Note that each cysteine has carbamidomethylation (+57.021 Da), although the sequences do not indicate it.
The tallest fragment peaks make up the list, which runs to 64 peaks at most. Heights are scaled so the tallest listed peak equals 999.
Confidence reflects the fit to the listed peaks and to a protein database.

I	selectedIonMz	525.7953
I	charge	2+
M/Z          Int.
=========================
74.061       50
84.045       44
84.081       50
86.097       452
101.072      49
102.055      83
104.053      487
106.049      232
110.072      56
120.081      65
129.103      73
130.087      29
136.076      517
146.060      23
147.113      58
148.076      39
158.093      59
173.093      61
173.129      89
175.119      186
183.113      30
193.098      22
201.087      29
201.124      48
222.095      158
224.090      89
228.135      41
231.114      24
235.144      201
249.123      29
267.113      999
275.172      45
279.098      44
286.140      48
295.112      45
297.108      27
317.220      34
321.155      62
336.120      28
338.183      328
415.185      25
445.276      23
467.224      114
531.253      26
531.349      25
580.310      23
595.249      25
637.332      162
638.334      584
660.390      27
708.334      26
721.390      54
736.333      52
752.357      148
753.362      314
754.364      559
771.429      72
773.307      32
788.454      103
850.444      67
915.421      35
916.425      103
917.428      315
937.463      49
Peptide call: YVQETLGLK [confident]
PTMs: none; Calculated monoisotopic mass: 1049.5757 Da; Matched intensity: 23%; Backbone bonds with an ion: 5 of 8; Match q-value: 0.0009; Neutral mass: 1049.576 Da; Residues the ladder does not order: Y1-V2, T5-L6, G7-L8
Fragment assignments: 147.113 = y1; 317.220 = y3; 531.349 = y5; 660.390 = y6; 788.454 = y7; 129.103 = y1-H2O; 130.087 = y1-NH3; 771.429 = y7-NH3; 235.144 = a2; 74.061 = imm T; 84.045 = imm E-H2O; 84.081 = imm K-NH3; 86.097 = imm L/I; 101.072 = imm Q; 102.055 = imm E; 136.076 = imm Y

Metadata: The biological source of the sample is Enterobacter cloacae. Cells treated overnight with probe plus NV716 were bead-lysed, clicked to desthiobiotin-PEG3-azide and enriched on streptavidin. Proteins ran briefly into a NuPAGE gel and were trypsin digested. LC-MS/MS ran on a Q Exactive Plus with HCD, label-free quantification. The sample: strain: ATCC 23355; material: cell lysate; extract: streptavidin enrichment of click-labelled proteins. Peptides were produced with trypsin as the protease. Acquired on Q Exactive Plus. The peak lists were processed by MaxQuant, which moves fragments of known charge to their 1+ m/z.